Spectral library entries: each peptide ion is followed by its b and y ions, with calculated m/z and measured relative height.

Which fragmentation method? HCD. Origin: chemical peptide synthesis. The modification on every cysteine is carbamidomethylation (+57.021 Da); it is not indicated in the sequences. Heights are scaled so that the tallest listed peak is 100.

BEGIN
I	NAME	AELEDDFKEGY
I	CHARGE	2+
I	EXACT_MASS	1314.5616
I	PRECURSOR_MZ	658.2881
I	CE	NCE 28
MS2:
{201.087, 100} b2
{873.362, 61} y7
{1002.405, 48} y8
{1115.489, 34} y9
{496.240, 27} y4
{314.171, 26} b3
{558.241, 24} b5
{643.309, 24} y5
{758.336, 18} y6
{182.081, 15} y1
{239.103, 13} y2
{443.214, 7} b4
{1077.474, 5} b9
{1134.495, 4} b10
{368.145, 3} y3
{673.268, 3} b6
{501.706, 2} y8++
{820.336, 2} b7
{622.770, 1} y10++
END

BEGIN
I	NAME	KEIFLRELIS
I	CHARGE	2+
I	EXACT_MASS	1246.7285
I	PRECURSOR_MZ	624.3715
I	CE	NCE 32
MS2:
{990.598, 100} y8
{877.514, 76} y7
{1119.641, 73} y9
{515.308, 64} b8++
{571.850, 41} b9++
{1029.609, 31} b8
{730.446, 29} y6
{458.766, 20} b7++
{371.229, 18} b3
{617.362, 17} y5
{258.145, 16} b2
{916.525, 12} b7
{219.134, 10} y2
{518.297, 6} b4
{106.050, 5} y1
{631.381, 5} b5
{787.482, 5} b6
{1142.693, 3} b9
{394.245, 1} b6++
END

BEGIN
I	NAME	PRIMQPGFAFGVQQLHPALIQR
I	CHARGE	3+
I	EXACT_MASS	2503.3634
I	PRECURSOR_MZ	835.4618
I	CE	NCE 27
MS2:
{697.436, 100} y6
{834.494, 45} y7
{904.475, 45} b16++
{779.403, 20} b14++
{417.751, 15} y7++
{626.344, 15} b5
{1301.682, 15} b12
{175.119, 10} y1
{601.811, 10} b11++
{715.374, 10} b13++
{780.419, 10} b7
{940.021, 10} y17++
{947.578, 10} y8
{998.524, 10} b9
{1075.637, 10} y9
{1202.614, 10} b11
{1203.696, 10} y10
{1670.884, 10} b15
{499.766, 5} b9++
{651.345, 5} b12++
{891.494, 5} y16++
{927.487, 5} b8
{1145.592, 5} b10
{1429.741, 5} b13
END